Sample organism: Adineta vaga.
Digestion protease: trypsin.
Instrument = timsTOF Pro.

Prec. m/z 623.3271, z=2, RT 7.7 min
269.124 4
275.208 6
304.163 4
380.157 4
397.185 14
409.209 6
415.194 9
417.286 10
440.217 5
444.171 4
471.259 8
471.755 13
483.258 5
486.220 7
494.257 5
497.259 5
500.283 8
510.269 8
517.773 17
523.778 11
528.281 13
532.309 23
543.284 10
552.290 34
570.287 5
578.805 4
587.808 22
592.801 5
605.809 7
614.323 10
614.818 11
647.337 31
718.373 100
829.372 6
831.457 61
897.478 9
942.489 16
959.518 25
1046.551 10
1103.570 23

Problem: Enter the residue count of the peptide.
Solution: The peptide is 13 residues long.

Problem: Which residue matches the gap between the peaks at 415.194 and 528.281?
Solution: The gap amounts to 113.087; the matching residue is leucine or isoleucine (L/I) at residue mass 113.084.

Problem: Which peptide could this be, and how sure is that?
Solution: AAGSQLADDAAKK (confidence 99%)

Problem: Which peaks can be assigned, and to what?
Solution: y7+ (718.373); y8+ (831.457); y11++ (552.290); y6+ (647.337); y9+ (959.518); y11+ (1103.570); y5+ (532.309); y12++ (587.808); y9-NH3+ (942.489); b5-H2O+ (397.185); y9-NH3++ (471.755); b6+ (528.281); y10++ (523.778); parent-NH3++ (614.818); y4+ (417.286); y11-H2O++ (543.284); y10+ (1046.551); parent-H2O++ (614.323); b5+ (415.194); a6+ (500.283); b6-H2O+ (510.269); y9-H2O++ (471.259); b9+ (829.372); y2+ (275.208); y12-H2O++ (578.805); b4-H2O+ (269.124)

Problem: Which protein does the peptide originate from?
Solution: Uncharacterized protein (XAT740_LOCUS46144, A0A815ZNN2, Adineta ricciae), residues 114 to 126; number of other genes with the same peptide: 2.